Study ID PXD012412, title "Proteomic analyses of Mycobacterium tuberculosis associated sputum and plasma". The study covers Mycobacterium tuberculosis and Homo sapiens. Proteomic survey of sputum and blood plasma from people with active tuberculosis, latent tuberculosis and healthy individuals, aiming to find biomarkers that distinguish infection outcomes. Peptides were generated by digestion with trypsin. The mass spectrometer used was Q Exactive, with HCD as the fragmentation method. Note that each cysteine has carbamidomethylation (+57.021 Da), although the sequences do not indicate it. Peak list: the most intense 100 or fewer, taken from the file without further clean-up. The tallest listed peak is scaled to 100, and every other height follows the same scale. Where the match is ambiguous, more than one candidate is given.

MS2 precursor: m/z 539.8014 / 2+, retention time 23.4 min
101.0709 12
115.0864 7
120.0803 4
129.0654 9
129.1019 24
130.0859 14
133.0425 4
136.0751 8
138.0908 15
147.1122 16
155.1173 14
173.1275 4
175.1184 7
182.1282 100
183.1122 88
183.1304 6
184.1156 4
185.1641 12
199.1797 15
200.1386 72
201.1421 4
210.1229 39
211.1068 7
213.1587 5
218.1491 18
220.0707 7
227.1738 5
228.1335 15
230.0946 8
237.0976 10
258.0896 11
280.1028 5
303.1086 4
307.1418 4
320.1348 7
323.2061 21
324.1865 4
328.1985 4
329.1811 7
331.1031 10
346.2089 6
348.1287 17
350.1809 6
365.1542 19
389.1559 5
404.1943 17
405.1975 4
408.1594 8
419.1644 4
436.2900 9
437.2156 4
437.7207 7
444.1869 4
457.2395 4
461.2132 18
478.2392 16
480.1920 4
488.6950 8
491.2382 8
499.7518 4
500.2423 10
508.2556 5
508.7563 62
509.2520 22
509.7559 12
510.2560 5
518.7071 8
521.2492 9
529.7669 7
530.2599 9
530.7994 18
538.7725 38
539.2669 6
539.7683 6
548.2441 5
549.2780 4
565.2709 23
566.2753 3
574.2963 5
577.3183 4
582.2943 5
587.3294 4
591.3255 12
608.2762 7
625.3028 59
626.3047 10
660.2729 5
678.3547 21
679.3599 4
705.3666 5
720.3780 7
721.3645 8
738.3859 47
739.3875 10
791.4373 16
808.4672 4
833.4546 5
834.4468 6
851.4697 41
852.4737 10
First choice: NLLYLM[Oxidation]PAK
Match confidence: 30%
Other possibilities: none of these, probability 70%
Identified fragments:
  129.1019 y1-H2O
  130.0859 y1-NH3
  136.0751 imm. Y
  147.1122 y1
  200.1386 a2
  201.1421 a2+i
  210.1229 b2-H2O
  211.1068 b2-NH3
  218.1491 y2
  228.1335 b2
  323.2061 b3-H2O
  324.1865 b3-NH3
  530.7994 precursor-H2O²⁺
  738.3859 y6
  739.3875 y6+i
  834.4468 y7-NH3
  851.4697 y7
  852.4737 y7+i